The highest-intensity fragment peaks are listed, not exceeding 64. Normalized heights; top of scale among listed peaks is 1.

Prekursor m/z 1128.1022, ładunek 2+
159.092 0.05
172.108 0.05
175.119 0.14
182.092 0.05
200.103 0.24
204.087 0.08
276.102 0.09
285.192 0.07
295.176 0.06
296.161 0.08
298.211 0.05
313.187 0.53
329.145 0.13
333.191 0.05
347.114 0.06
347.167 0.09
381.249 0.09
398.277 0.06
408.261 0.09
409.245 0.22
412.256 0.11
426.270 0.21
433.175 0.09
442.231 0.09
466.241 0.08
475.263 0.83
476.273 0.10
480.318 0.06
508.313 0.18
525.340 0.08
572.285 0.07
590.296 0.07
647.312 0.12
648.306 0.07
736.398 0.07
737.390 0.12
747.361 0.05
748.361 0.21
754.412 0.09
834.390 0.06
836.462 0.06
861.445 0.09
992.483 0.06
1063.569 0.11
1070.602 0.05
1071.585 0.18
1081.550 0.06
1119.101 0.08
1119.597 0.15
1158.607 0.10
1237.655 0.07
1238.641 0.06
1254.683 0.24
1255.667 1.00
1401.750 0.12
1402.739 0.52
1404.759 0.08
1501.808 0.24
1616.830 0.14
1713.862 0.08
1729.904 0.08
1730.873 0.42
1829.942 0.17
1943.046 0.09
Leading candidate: QAILVNDVFPSPLITGN[Deamidated]KGDR
Estimated confidence: high
Molecular formula: C100H163N27O32
Matched intensity: 82%
Bonds covered: 17 of 20
Assigned peaks: 1255.667 is y12 | 475.263 is y4 | 313.187 is b3 | 1402.739 is y13 | 1730.873 is y16 | 1501.808 is y14 | 200.103 is b2 | 409.245 is b4-NH3 | 748.361 is y7 | 426.270 is b4 | 1071.585 is y10 | 508.313 is b5-NH3 | 1829.942 is y17 | 1119.597 is precursor-NH3(2+) | 1616.830 is y15 | 175.119 is y1 | 329.145 is internal VND | 737.390 is b7-NH3 | 647.312 is y6 | 476.273 is y4 M+1 | 1158.607 is y11 | 442.231 is internal LVND | 347.167 is y3 | 1943.046 is y18 | 408.261 is b4-H2O | 861.445 is y8 | 754.412 is b7 | 1713.862 is y16-NH3 | 296.161 is b3-NH3 | 1119.101 is precursor-H2O(2+) | 525.340 is b5 | 736.398 is b7-H2O | 648.306 is y6 M+1 | 590.296 is y5 | 1237.655 is y12-H2O | 285.192 is a3 | 572.285 is y5-H2O | 1238.641 is y12-NH3 | 295.176 is b3-H2O | 836.462 is b8-NH3 | 398.277 is a4 | 172.108 is a2 | 298.211 is internal AIL | 182.092 is b2-H2O

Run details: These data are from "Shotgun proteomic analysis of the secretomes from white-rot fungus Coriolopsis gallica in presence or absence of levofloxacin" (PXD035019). The sample comes from Coriolopsis gallica. Culture supernatant proteins run briefly on SDS-PAGE as a single band, in-gel trypsin digestion, nano C18 LC with a 90 min gradient, Q Exactive HF data-dependent HCD MS/MS (top 20). Recorded for this sample: strain: CLBE55 (BRFM 3473); material: culture supernatant (secretome); medium: M7 medium with 300 µM CuSO4. Proteins were cut into peptides with trypsin. Instrument used: Q Exactive HF.